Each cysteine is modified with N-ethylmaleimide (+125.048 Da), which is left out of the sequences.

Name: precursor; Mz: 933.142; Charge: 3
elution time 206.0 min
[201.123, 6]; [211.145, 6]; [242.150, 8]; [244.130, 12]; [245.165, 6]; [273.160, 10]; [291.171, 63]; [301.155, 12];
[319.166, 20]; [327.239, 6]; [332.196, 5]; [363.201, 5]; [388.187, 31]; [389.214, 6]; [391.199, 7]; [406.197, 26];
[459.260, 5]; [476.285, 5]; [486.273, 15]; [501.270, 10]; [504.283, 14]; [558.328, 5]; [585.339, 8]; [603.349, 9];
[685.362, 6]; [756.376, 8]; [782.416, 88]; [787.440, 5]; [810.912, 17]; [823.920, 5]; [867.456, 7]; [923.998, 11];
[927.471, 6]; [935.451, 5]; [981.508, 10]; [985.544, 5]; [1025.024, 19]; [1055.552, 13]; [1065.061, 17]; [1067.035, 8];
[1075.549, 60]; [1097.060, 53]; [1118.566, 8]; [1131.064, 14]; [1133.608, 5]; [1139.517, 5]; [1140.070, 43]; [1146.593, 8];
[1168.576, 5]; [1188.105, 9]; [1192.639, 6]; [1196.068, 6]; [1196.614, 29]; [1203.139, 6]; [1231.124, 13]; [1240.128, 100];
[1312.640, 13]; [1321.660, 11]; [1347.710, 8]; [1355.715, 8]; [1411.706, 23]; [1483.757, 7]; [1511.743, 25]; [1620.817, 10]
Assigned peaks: [(389.214, "y3"), (787.440, "y6"), (1192.639, "y9"), (1483.757, "y11"), (1620.817, "y12"), (810.912, "y12 2+"), (867.456, "y13 2+"), (923.998, "y14 2+"), (981.508, "y15 2+"), (1025.024, "y16 2+"), (1075.549, "y17 2+"), (1140.070, "y18 2+"), (1196.614, "y19 2+"), (1240.128, "y20 2+"), (1321.660, "y21 2+"), (319.166, "b2"), (406.197, "b3"), (1067.035, "y17-NH3 2+"), (1131.064, "y18-H2O 2+"), (1188.105, "y19-NH3 2+"), (1231.124, "y20-H2O 2+"), (301.155, "b2-H2O"), (388.187, "b3-H2O"), (501.270, "b4-H2O"), (291.171, "a2"), (927.471, "precursor-NH3 3+"), (201.123, "SL internal")]
Suggested sequence: [+42.0106]-LYSLETSDLIHQYYLERLENQK - 0.75; something unlisted - 0.25
Neutral mass: 2796.404 Da

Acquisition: Taxonomy: Drosophila melanogaster. Conditions of this sample: strain: S2R+; material: cells; genotype: control knockdown (lacZ dsRNA). Digest: trypsin. Fragmentation: HCD; instrument: Q Exactive Plus.